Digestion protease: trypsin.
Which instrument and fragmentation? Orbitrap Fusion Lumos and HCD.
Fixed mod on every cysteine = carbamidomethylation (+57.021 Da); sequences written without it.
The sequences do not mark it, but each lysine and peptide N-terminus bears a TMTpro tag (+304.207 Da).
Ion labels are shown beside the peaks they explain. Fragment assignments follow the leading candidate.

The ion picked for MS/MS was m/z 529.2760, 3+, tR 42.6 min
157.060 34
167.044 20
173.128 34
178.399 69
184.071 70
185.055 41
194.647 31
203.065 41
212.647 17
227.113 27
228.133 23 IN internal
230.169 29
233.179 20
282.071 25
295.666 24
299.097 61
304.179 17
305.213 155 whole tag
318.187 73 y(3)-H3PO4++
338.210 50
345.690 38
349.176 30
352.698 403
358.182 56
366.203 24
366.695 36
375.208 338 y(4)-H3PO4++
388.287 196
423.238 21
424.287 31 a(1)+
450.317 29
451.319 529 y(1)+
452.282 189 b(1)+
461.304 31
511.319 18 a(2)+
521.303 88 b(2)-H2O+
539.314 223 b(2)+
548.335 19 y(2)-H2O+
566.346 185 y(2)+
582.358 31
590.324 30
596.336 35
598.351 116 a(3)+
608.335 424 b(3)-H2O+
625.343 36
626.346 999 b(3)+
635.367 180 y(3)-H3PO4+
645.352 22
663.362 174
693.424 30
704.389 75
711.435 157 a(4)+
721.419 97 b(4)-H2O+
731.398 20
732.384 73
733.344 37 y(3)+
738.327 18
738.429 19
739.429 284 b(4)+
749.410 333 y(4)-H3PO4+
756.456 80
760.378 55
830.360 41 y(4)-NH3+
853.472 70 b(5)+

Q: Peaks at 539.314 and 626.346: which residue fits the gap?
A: The peaks are 87.032 apart, matching serine (S) with residue mass 87.032.

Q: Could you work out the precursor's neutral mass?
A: Applying (m/z − 1.00728) × 3 yields 1584.806 Da.

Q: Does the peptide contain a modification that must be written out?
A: Yes, list phosphorylation on S6.

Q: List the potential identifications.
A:
* FSSINS(+79.97)DK - confident, 99%